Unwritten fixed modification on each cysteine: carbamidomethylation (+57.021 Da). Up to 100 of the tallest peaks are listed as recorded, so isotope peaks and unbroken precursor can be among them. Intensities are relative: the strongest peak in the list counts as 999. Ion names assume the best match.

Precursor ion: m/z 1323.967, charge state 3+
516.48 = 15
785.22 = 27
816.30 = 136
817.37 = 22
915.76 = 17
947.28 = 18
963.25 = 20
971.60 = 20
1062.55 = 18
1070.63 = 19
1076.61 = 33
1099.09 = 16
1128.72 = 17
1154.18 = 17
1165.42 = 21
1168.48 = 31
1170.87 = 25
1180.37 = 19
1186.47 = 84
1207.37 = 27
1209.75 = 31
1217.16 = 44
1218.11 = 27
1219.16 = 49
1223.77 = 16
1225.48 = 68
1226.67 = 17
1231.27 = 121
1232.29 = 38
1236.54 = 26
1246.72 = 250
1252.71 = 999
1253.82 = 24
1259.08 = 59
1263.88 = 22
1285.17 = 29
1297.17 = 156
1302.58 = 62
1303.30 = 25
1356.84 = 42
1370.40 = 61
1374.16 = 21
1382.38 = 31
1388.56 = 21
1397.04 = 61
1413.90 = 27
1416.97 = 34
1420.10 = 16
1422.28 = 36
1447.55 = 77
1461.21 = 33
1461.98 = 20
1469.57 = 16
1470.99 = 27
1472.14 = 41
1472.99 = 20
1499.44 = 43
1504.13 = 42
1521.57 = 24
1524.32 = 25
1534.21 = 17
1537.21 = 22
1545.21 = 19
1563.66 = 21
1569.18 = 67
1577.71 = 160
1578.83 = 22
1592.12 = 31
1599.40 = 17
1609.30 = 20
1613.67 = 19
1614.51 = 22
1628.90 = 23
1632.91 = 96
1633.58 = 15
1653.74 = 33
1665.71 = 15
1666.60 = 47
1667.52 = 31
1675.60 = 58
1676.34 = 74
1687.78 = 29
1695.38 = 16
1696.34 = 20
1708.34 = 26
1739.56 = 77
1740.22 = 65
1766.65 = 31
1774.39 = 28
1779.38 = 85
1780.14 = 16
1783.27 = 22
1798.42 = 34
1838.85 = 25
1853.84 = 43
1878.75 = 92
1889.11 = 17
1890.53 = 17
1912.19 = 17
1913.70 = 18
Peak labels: y_34^3 (1252.71), y_34-H2O^3 (1246.72), b_28^2 (1577.71), y_8 (816.30), y_34^2 or b_18-H2O (1878.75), y_32^2 or b_33-H2O^2 (1779.38), y_32^3 (1186.47), b_26^2 (1447.55), b_27^2 (1504.13), y_25^2 (1356.84), y_10 (1076.61), b_25^2 (1382.38), y_26^2 (1413.90), b_34^2 (1838.85), y_8 M+1 (817.37)
Putative peptide: TLPTPMM(diox)NIINGGSHADNSIDFQEFMIM(ox)PVGAPTFK
Confidence: 25%
Could also be: TLPTPM(diox)MNIINGGSHADNSIDFQEFMIM(ox)PVGAPTFK, probability 10%
These differ only in where the modification sits.

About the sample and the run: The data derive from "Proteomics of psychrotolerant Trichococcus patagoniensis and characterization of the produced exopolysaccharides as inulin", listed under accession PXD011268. Biological source: Trichococcus patagoniensis. Sample details: strain: DSM 18806T; material: cells; treatment: growth at 30 °C; extract: French press lysate, in-gel tryptic digest; fraction: gel slice b. Enzyme: trypsin. The spectra come from LTQ Orbitrap, and fragmentation was by CID. Low-resolution MS/MS; allow 0.5 m/z on fragment masses.